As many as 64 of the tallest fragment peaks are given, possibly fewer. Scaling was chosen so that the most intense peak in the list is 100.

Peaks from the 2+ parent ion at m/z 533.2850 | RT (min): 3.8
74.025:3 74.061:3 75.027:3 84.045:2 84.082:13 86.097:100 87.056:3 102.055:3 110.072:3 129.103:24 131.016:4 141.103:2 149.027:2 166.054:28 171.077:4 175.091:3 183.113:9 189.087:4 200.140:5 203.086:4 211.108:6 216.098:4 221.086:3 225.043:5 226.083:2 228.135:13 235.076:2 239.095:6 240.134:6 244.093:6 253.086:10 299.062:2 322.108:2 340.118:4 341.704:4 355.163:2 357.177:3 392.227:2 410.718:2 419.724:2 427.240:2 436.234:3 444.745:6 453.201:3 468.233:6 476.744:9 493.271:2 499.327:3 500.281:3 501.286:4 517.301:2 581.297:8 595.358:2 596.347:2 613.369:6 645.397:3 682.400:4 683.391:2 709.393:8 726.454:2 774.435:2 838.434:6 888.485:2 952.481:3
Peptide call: INEKKISSM(+15.99) (very strong)
Molecular formula: C44H80N12O16S
Precursor error: +1.7 ppm
Backbone bonds with an ion: 8 of 8
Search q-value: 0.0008
Protein match: Chaperonin GroEL (groEL, A0A0K2G9S5)
Position in protein: 221-229
Species: Nitrospira moscoviensis
Precursor neutral mass: 1064.555 Da
Stretches of unproven order: none
Fragment assignments: 84.045 (immonium E-H2O), 84.082 (immonium K-NH3), 86.097 (immonium L/I), 87.056 (immonium N), 102.055 (immonium E), 166.054 (y(1)), 189.087 (y(2)-CH4SO), 200.140 (a(2)), 211.108 (b(2)-NH3), 216.098 (int(NE-CO)), 226.083 (int(NE-H2O)), 228.135 (b(2)), 235.076 (y(2)-H2O), 244.093 (int(NE)), 253.086 (y(2)), 322.108 (y(3)-H2O), 340.118 (y(3)), 357.177 (b(3)), 410.718 (y(7)-H2O(2+)), 419.724 (y(7)(2+)), 444.745 (y(8)-CH4SO(2+)), 453.201 (y(4)), 468.233 (y(8)-NH3(2+)), 476.744 (y(8)(2+)), 499.327 (int(EKKI)), 500.281 (int(NEKK)), 501.286 (prec-CH4SO(2+)), 517.301 (y(5)-CH4SO), 581.297 (y(5)), 595.358 (b(5)-H2O), 596.347 (b(5)-NH3), 613.369 (b(5)), 645.397 (y(6)-CH4SO), 709.393 (y(6)), 726.454 (b(6)), 774.435 (y(7)-CH4SO), 838.434 (y(7)), 888.485 (y(8)-CH4SO), 952.481 (y(8))

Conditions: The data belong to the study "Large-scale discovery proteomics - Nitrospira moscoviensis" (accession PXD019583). This sample is of Nitrospira moscoviensis origin. Sample conditions: strain: M-1; genome: NZ_CP011801.1; material: cells; medium: NOB mineral salts medium with nitrite; setting: membrane bioreactor, steady state; extract: membrane protein fraction (DDM solubilised). Proteolytic enzyme: chymotrypsin. Mass spectrometer: Q Exactive.